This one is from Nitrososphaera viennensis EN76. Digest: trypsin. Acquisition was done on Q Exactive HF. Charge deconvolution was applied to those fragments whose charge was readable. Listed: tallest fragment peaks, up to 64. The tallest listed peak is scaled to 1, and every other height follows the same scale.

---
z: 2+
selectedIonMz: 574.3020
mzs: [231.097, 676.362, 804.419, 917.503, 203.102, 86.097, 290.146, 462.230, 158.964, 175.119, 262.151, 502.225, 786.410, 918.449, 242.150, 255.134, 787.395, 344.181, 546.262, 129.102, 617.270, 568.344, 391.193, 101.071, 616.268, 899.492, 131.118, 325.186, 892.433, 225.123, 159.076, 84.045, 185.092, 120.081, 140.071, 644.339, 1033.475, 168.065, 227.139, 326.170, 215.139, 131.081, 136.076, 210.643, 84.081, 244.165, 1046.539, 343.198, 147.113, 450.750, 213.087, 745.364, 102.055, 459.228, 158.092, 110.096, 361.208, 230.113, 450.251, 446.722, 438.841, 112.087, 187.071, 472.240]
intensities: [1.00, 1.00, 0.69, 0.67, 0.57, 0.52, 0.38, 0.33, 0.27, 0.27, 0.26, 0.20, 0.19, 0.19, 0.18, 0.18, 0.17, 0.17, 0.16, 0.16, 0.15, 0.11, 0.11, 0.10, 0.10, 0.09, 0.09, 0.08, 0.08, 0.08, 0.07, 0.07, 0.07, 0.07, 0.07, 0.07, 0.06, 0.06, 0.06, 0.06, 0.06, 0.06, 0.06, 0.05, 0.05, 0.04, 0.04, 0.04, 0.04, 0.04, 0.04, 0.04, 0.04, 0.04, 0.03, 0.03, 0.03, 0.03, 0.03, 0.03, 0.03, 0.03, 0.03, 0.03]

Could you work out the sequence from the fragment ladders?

A precursor at m/z 574.3020 with charge 2+ means a neutral mass of 1146.589 Da.

We read the y series from the C-terminus, starting from water plus a proton (19.018):
y1 175.119: +156.101 = R
y2 262.151: +87.032 = S
y3 391.193: +129.042 = E
y4 462.230: +71.037 = A
y6 676.362: +214.132 = a gap that may be L/I + T (this step gives no order)
y7 804.419: +128.057 = Q
y8 917.503: +113.084 = L/I
y9 1046.539: +129.036 = E
From the final y ion to the whole peptide (MH+): 101.06 = T

b ions, from the N-terminus, starting at a proton (1.007):
b2 231.097: +230.090 = a gap that may be E + T, or M + V (this step gives no order)
b3 344.181: +113.084 = L/I
b4 472.240: +128.059 = Q

Together the steps give TELQ[gap 214.132]AESR, with each open stretch written as its mass. L is written for L/I.

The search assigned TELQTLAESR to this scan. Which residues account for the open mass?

- TL: calculated 214.132, observed 214.132
The peptide's calculated mass is 1146.588 Da.

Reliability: very strong, 99%
Peak assignments: 231.097 (b2), 676.362 (y6), 804.419 (y7), 917.503 (y8), 203.102 (a2), 86.097 (imm(L/I)), 462.230 (y4), 175.119 (y1), 262.151 (y2), 786.410 (y7-H2O), 242.150 (int. LQ), 787.395 (y7-NH3), 344.181 (b3), 391.193 (y3), 101.071 (imm(Q)), 899.492 (y8-H2O), 325.186 (int. LQT-H2O), 84.045 (imm(E-H2O)), 326.170 (b3-H2O), 215.139 (int. TL), 1046.539 (y9), 343.198 (int. LQT), 213.087 (b2-H2O), 102.055 (imm(E)), 158.092 (y1-NH3), 230.113 (int. QT), 450.251 (y8-H2O²⁺), 112.087 (imm(R-NH3)), 472.240 (b4)